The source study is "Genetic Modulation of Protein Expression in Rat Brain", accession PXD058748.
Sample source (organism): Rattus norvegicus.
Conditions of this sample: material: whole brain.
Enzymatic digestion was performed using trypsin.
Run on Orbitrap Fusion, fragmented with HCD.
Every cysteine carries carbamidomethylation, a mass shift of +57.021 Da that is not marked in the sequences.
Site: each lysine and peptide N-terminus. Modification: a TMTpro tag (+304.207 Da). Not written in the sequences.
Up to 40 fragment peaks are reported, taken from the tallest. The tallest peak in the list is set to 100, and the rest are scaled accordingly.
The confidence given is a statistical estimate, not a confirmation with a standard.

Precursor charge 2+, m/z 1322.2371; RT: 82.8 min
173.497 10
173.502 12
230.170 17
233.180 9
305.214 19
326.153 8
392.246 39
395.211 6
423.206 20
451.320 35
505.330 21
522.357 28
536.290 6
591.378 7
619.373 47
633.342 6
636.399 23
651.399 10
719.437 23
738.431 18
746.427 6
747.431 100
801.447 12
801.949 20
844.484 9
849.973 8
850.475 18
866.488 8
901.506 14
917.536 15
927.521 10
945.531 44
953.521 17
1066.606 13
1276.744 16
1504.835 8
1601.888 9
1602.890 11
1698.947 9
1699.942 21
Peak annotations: b4 (747.431), b3 (619.373), b6 (945.531), b1 (392.246), y1 (451.320), y2 (522.357), a4 (719.437), b2 (505.330), y12^2 isotope (801.949), int PPPM (423.206), cleaved tag (305.214), y4 (738.431), y6 (953.521), y9 (1276.744), a6 (917.536), y7 (1066.606), y12^2 (801.447), y12 isotope (1602.890), b6-H2O (927.521), y3 (651.399), y13 (1698.947), b5 (844.484), y12 (1601.888), y13^2 (849.973), int PPM (326.153), y11 (1504.835), y5 (866.488), a3 (591.378), int PPMPI (536.290), int PPPMPI (633.342)
Suggested sequence: SLNQPTPPPMPILSQSEAK
Conf.: confident, 99%
Precursor error: -0.1 ppm | Matched intensity: 82% | Cleavages seen: 16 of 18 | Observed mass: 2642.460 Da | Order not shown by the fragments: P9-M10, P11-I12